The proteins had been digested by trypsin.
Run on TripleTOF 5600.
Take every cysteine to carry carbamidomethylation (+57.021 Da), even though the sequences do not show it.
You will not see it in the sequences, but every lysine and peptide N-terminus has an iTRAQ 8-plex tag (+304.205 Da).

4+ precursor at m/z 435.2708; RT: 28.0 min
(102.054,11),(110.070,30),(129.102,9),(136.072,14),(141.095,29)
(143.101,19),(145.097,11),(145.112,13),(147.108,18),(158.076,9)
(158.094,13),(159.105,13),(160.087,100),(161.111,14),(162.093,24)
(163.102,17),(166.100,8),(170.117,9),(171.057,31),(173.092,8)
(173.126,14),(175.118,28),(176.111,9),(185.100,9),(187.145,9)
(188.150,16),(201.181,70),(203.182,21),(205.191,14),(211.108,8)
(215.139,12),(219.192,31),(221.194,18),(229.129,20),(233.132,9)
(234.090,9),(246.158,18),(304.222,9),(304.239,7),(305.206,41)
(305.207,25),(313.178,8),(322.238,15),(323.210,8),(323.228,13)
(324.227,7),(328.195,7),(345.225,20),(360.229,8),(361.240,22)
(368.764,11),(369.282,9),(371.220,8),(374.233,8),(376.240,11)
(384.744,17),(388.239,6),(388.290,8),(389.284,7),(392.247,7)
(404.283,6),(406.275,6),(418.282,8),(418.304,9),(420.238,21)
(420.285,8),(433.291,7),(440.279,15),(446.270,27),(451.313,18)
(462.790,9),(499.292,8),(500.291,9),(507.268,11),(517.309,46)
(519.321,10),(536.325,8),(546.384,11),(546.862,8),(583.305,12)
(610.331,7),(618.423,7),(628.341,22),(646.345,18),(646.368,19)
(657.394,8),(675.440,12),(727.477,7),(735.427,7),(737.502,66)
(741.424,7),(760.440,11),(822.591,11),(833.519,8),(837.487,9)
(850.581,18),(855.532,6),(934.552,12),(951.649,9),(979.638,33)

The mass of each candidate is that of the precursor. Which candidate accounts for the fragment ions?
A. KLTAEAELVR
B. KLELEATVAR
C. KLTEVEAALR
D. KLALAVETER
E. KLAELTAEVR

B; KLELEATVAR. Count of matched b and y ions: 4 for A, 10 for B, 4 for C, 3 for D and 3 for E.

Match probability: 0.99
Peak labels:
  102.05 immonium E
  158.09 y(1)-NH3
  175.12 y(1)
  229.13 y(2)-NH3
  246.16 y(2)
  328.20 y(3)-NH3
  345.23 y(3)
  371.22 y(7)-H2O(2+)
  446.27 y(4)
  499.29 y(5)-H2O
  500.29 y(5)-NH3
  517.31 y(5)
  546.86 b(4)(2+)
  628.34 y(6)-H2O
  646.35 y(6)
  737.50 b(1)
  741.42 y(7)-H2O
  822.59 a(2)
  850.58 b(2)
  951.65 a(3)
  979.64 b(3)